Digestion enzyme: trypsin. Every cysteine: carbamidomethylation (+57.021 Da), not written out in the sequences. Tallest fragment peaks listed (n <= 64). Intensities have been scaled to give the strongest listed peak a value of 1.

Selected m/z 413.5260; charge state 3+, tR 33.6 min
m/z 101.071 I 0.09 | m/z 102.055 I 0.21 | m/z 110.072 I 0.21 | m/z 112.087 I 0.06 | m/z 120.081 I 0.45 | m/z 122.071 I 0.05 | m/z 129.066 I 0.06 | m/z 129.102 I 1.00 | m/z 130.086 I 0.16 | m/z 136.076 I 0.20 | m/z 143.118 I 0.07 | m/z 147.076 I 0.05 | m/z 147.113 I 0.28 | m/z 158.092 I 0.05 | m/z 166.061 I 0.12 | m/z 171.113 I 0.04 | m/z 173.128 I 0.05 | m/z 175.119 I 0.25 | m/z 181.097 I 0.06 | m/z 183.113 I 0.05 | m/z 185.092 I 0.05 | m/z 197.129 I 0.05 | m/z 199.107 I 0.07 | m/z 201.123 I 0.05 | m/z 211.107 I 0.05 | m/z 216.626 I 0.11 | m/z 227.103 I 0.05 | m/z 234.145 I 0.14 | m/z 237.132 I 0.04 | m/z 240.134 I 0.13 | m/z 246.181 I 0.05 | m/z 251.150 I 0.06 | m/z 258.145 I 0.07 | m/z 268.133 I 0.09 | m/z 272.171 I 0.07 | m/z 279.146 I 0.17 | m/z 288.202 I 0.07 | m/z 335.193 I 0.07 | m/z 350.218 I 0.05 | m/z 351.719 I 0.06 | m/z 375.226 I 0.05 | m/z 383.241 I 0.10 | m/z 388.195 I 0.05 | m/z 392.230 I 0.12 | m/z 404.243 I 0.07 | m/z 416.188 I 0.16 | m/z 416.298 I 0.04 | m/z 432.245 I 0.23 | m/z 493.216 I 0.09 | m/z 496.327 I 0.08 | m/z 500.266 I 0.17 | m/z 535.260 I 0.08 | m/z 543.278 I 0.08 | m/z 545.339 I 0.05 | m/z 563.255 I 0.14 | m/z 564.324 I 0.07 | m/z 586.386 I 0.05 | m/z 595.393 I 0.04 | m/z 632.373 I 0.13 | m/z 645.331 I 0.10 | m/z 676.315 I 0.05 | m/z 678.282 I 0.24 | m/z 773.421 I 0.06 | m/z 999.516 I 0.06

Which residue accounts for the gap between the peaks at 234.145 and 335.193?
Observed difference: 101.048. Matching residue: threonine (T). Residue mass: 101.048.

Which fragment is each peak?
147.113 = y1; 234.145 = y2; 335.193 = y3; 432.245 = y4; 216.626 = y4²⁺; 676.315 = y6; 416.188 = b4; 563.255 = b5; 678.282 = b6; 129.102 = y1-H2O; 130.086 = y1-NH3; 543.278 = y5-H2O; 388.195 = a4; 535.260 = a5; 102.055 = immonium E; 112.087 = immonium R-NH3; 120.081 = immonium F

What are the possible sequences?
1) DRGSFDEPTSK 99%